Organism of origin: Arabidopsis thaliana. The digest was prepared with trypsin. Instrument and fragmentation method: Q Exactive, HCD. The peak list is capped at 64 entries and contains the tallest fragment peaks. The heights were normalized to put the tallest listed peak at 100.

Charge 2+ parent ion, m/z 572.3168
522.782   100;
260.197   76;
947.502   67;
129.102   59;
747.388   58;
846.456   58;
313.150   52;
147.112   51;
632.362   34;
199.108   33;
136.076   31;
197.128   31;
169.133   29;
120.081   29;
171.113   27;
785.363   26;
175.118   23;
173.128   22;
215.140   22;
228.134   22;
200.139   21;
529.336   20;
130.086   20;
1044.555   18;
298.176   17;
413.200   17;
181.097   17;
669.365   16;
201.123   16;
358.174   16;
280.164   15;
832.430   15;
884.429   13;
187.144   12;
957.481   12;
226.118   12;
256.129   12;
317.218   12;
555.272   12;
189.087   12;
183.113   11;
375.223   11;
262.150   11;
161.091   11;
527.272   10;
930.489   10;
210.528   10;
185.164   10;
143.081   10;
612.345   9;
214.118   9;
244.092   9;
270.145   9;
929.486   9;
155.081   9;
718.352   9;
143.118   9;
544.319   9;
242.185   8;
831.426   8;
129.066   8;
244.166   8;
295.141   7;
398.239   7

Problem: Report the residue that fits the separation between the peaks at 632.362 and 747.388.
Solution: The peaks are 115.026 apart, matching aspartate (D) with residue mass 115.027.

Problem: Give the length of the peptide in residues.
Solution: It contains 11 residues.

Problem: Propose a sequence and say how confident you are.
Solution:
1. VPTVDGTVDLK (99%)

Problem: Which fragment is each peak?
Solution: 129.102: y(1)-18; 130.086: y(1)-17; 147.112: y(1); 169.133: a(2); 171.113: int. PT-28; 173.128: int. TV-28; 181.097: int. PT-18; 183.113: int. TV-18; 197.128: b(2); 199.108: int. PT; 201.123: int. TV; 242.185: y(2)-18; 260.197: y(2); 280.164: b(3)-18; 298.176: b(3); 375.223: y(3); 413.200: int. PTVD; 522.782: y(10)(2+); 632.362: y(6); 747.388: y(7); 846.456: y(8); 884.429: b(9); 929.486: y(9)-18; 930.489: y(9)-18+i; 947.502: y(9); 1044.555: y(10)

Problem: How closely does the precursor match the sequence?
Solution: The deviation from the calculated m/z of 572.3164 is +0.6 ppm.